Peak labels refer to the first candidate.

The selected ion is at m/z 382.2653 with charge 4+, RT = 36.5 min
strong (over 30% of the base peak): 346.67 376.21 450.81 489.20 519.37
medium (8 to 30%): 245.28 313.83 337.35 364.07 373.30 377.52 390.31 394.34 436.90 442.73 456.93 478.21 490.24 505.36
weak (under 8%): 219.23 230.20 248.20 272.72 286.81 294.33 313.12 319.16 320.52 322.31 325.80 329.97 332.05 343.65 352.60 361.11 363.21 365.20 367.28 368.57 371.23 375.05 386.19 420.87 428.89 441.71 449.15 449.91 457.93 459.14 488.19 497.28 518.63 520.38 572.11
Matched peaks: y1 +K(+229.16) at 376.21 | y2 +I at 489.20 | y2^2+ at 245.28 | y5^2+ +TLH at 420.87 | b3^2+ +(+229.16)-K(+229.16)VT at 394.34 | b4^2+ +L at 450.81 | b5^2+ +H at 519.37 | b5^3+ at 346.67 | y2 isotope at 490.24
Proposed peptide: (+229.16)-K(+229.16)VTLHIK(+229.16)
How sure: secure, 98%
Close rivals: none
PTMs: a TMT 6/10/11-plex tag on the N-terminus, a TMT 6/10/11-plex tag on K1 and a TMT 6/10/11-plex tag on K7
Molecular formula: C63[13C]12H131N14[15N]3O15
Calculated monoisotopic mass: 1525.0324 Da
Bonds covered: 5 of 6
Precursor neutral mass: 1525.032 Da

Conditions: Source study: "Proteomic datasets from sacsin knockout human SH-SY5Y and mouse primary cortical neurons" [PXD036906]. Species of origin: Mus musculus. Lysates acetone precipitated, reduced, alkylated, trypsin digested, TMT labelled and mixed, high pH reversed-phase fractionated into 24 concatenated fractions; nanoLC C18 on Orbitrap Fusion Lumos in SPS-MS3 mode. Enzyme: trypsin. MS2 fragmentation method: CID. Expect fragment mass errors of up to 0.5 m/z.